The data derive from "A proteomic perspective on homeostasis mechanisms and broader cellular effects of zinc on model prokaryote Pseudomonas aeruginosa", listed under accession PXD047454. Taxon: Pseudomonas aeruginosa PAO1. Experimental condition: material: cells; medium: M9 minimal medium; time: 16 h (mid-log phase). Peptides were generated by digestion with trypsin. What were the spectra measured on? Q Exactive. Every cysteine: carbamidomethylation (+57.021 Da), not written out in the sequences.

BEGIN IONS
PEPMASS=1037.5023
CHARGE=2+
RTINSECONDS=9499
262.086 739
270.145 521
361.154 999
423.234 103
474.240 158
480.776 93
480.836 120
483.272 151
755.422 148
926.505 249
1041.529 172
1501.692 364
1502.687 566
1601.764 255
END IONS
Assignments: 361.15 b3+, 262.09 b2+, 1502.69 y15+ isotope, 1501.69 y15+, 926.51 y10+, 1041.53 y11+, 474.24 b4+, 483.27 y5+
Best hit: TCVLVDDMVDTAGTLGHAAK
Confidence: highly likely
Modifications: only the fixed ones
Chemical formula: C86H144N24O31S2
Monoisotopic mass: 2072.9871 Da
Mass error: +1.4 ppm
Share of listed intensity explained: 73%
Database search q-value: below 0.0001
From protein: Ribose-phosphate pyrophosphokinase (prs, Q9HVC5)
Residues: 214-233
Organism: Pseudomonas aeruginosa
Residues the ladder does not order: T1-C2, D6-V9, T11-L15, G16-K20